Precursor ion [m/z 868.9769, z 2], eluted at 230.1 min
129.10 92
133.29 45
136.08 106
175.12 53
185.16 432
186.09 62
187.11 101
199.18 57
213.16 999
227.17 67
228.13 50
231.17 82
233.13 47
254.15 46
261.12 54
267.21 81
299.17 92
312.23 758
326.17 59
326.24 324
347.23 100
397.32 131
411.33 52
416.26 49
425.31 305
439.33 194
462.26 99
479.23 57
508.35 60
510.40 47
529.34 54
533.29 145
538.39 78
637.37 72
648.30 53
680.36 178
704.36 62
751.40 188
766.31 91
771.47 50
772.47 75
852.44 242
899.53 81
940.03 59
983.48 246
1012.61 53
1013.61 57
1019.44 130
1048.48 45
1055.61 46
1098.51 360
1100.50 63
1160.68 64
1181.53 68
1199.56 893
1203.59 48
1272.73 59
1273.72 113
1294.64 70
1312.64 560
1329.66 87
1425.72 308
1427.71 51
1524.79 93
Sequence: VLVLLTDMTSFADALK 99%
Intensity explained: 69%
Bond coverage: 8 of 15
Residues whose order the peaks leave open: V1-L2, S10-K16
Labelled peaks: y7 751.40, y8 852.44, y9 983.48, y10 1098.51, y11 1199.56, y12 1312.64, y13 1425.72, y14 1524.79, b2 213.16, b3 312.23, b4 425.31, b5 538.39, y1-H2O 129.10, y11-H2O 1181.53, y12-NH3++ 648.30, y13-H2O++ 704.36, a2 185.16, a4 397.32, a5 510.40, LL-CO internal 199.18, LL internal 227.17, LVL internal 326.24, LVLL internal 439.33

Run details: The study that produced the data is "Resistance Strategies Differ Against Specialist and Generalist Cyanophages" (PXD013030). The sample: organism: Synechococcus; treatment: cyanophage infection. The enzyme used for digestion was trypsin. Spectra were recorded on Q Exactive using HCD fragmentation.